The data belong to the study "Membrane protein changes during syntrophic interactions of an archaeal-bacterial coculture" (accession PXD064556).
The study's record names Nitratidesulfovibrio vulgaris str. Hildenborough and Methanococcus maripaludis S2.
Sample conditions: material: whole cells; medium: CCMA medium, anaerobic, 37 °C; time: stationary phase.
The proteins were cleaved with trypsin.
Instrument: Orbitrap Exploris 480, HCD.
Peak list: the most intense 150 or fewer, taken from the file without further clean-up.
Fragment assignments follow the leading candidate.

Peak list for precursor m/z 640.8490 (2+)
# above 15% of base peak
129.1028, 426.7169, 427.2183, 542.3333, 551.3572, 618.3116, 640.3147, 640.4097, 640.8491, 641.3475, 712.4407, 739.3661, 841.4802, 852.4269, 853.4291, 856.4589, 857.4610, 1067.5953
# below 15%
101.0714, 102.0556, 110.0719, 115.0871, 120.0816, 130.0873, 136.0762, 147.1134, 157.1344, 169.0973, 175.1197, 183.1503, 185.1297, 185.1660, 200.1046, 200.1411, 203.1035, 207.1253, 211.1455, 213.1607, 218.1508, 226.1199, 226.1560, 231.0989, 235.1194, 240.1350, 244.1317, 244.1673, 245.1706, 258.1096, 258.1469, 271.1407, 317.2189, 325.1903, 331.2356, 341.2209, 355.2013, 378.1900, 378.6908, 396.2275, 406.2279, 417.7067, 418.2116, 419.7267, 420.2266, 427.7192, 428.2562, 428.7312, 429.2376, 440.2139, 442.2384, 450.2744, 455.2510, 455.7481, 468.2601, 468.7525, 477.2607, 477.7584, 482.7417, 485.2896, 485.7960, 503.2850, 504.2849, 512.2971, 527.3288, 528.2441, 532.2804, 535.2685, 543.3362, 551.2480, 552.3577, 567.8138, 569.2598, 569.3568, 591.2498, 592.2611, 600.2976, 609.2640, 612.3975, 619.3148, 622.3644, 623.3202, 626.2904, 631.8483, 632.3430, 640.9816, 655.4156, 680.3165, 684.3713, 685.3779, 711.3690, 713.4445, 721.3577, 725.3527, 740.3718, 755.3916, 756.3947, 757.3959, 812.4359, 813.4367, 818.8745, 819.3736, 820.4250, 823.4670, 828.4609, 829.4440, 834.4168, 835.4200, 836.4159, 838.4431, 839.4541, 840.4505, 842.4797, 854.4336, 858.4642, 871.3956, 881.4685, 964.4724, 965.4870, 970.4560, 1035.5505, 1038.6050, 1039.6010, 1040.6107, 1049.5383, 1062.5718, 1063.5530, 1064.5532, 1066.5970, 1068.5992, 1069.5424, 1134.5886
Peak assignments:
y1 +K	147.1134
y2 +A	218.1508
y3 +V	317.2189
y5 +PQ	542.3333
y6 +L	655.4156
y7 +G	712.4407
y8 +E	841.4802
y9^2+ +K	485.2896
b4	440.2139
b5 +E	569.2598
b6 +G	626.2904
b7 +L	739.3661
b9 +PQ	964.4724
b9^2+	482.7417
b10 +V	1063.5530
b10^2+	532.2804
b11 +A	1134.5886
y1-18	129.1028
y1-17	130.0873
y2-18	200.1411
y4-17	428.2562
y8-18	823.4670
b5-18	551.2480
b6-17	609.2640
b7-18	721.3577
a7	711.3690
a10	1035.5505
p-18^2+	631.8483
p^2+	640.8491
int. PQV	325.1903
int. GLPQ	396.2275
Q immonium	101.0714
E immonium	102.0556
y9^2+ isotope	485.7960
y5 isotope	543.3362
p^2+ isotope	641.3475
y7 isotope	713.4445
b7 isotope	740.3718
y8 isotope	842.4797
b10 isotope	1064.5532
Possible peptides:
#1 (-17.03)-QAEKEGLPQVAK, firm
Mass error: +4.9 ppm; Intensity explained: 39%; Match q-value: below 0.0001; Protein: Rubrerythrin, putative (DVU_2318, Q729N2); Species: Nitratidesulfovibrio vulgaris; Residues whose order the peaks leave open: Q1-E3, P8-Q9
Probable co-eluting peptide: IGRIEDATPIPHDGTTPK, 3+, precursor 640.01. Ions: y2 244.1673, y5 503.2850, y6 618.3116, b6 684.3713, y8 852.4269, b8 856.4589, b10 1066.5970